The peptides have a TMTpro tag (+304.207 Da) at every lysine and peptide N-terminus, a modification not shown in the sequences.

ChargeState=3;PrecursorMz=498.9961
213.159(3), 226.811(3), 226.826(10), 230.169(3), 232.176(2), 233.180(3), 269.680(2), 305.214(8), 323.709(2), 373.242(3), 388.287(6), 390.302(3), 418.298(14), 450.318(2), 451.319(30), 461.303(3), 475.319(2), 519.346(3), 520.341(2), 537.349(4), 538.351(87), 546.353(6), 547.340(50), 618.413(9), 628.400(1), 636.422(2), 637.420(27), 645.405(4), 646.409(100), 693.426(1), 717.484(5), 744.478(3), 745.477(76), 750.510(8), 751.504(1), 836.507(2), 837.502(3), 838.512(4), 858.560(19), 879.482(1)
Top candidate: IEVVLVSK
Match confidence: near certain
Explained intensity: 87%; Backbone bonds with an ion: 7 of 7; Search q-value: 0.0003; Protein: PilZ domain-containing protein (Bd0378, Q6MQT2); Protein positions: 186-193; Species: Bdellovibrio bacteriovorus
Peak annotations:
y1 451.319
y2 538.351
y2++ 269.680
y3 637.420
y4 750.510
b1 418.298
b2 547.340
b3 646.409
b4 745.477
b5 858.560
y2-H2O 520.341
b3-H2O 628.400
a1 390.302
a2 519.346
a3 618.413
a4 717.484
internal VL 213.159
cleaved tag 305.214

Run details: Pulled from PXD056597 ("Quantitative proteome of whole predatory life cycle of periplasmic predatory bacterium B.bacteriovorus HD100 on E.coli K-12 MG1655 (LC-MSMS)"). Biological source: Bdellovibrio bacteriovorus HD100. Sample details: strain: HD100 and K-12 MG1655; material: cell pellet; genotype: wild type; medium: Ca/HEPES buffer. Digestion was done with trypsin. Tandem mass spectra were obtained on Orbitrap Fusion Lumos.